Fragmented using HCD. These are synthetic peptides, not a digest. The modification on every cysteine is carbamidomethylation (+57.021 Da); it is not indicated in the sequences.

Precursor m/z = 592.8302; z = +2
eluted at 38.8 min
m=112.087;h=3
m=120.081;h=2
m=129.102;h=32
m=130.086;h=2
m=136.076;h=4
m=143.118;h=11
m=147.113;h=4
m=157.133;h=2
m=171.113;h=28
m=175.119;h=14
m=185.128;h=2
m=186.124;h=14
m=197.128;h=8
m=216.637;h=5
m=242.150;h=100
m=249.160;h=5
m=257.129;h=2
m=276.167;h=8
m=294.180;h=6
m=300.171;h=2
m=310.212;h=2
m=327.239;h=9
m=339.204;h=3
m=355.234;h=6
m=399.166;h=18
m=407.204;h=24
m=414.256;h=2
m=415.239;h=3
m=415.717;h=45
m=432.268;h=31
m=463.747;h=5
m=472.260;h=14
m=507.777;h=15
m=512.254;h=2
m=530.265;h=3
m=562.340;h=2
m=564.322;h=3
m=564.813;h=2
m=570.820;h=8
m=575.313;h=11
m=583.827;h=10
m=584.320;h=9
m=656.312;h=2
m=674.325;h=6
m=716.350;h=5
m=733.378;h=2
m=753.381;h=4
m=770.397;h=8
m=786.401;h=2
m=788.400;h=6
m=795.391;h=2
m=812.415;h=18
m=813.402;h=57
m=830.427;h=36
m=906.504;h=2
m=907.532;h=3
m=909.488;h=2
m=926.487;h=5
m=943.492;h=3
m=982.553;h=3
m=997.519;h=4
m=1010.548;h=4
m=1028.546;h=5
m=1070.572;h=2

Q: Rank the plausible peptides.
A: GLALPWDRTR
Confidence in the match: near certain, 99%

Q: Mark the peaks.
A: y1 (175.119), y2 (276.167), y3 (432.268), y5 (733.378), y6 (830.427), y6 2+ (415.717), y7 2+ (472.260), y8 2+ (507.777), y9 2+ (564.322), b2 (171.113), b3 (242.150), b4 (355.234), b8 (909.488), b9 (1010.548), y3-H2O (414.256), y3-NH3 (415.239), y4-NH3 (530.265), y5-NH3 (716.350), y6-H2O (812.415), y6-NH3 (813.402), y6-NH3 2+ (407.204), y7-NH3 (926.487), y7-NH3 2+ (463.747), y8-NH3 (997.519), a2 (143.118), a4 (327.239), a9 (982.553), precursor-H2O 2+ (583.827), precursor-NH3 2+ (584.320), LA-CO internal (157.133), LA internal (185.128), PWD internal (399.166), LPWD internal (512.254), PWDRT internal (656.312), Imm-R-NH3 (112.087)

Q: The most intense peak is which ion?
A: The peak at m/z 242.150 comes from b3, that is, the first 3 residues (GLA), charge 1+.